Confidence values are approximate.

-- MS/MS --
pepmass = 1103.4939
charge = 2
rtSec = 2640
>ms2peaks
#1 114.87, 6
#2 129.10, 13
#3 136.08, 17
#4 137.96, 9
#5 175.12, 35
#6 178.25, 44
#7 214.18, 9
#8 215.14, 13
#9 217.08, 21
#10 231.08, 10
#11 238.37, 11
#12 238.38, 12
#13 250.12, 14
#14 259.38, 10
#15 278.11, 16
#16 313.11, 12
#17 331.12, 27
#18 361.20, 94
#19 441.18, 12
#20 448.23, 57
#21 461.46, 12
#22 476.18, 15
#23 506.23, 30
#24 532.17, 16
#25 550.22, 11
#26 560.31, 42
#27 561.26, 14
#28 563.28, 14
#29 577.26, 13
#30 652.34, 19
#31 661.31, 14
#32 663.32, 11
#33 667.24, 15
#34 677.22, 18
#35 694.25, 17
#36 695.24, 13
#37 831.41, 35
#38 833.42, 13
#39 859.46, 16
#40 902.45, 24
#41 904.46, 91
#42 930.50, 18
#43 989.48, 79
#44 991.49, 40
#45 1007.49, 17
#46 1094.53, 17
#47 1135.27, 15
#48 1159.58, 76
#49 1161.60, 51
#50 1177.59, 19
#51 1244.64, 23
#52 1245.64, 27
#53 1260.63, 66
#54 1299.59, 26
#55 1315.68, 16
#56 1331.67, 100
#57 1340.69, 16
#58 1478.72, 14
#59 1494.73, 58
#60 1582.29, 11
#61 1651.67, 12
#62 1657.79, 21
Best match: SM[Oxidation]SENYYAT[Dehydrated]GLSAGIQSSWR, probability 45% / SM[Oxidation]SENYYAT[Dehydrated]GISAGIQSSWR, probability 45%
Neutral mass: 2204.973 Da
Peak identities, taking the likeliest candidate:
y1 175.12
y2 361.20
y3 448.23
y5 663.32
y7 833.42
y8 904.46
y9 991.49
y11 1161.60
y12 1244.64
y13 1315.68
y14 1478.72
internal-SEN-18 313.11
internal-SEN 331.12
internal-NYY 441.18
immonium Y 136.08
y12+i 1245.64

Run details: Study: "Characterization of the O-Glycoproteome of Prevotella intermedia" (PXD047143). Sample species: Prevotella intermedia ATCC 25611 = DSM 20706. Conditions of this sample: strain: ATCC 25611. Peptides were produced with trypsin as the protease. For these measurements the instrument was Orbitrap Fusion Lumos.